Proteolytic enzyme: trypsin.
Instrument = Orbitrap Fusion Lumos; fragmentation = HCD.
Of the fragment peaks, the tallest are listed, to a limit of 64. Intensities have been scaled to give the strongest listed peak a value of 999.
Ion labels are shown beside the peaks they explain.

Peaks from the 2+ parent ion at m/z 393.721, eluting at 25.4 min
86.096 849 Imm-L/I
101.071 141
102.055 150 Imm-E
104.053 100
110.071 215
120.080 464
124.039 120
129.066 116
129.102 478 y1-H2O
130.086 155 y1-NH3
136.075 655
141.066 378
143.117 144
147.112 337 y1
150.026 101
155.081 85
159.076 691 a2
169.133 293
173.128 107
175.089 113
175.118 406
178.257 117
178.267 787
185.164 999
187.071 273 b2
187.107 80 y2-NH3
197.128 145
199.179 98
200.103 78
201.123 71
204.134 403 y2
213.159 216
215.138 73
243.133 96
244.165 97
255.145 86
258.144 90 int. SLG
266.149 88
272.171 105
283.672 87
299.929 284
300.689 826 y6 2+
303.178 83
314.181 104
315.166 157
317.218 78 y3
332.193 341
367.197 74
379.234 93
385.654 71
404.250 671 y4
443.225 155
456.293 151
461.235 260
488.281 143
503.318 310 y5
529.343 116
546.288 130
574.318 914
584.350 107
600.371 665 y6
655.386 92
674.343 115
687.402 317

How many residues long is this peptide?
Residues: 8.

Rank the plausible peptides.
GEPVSLGK
Reliability: secure, 99%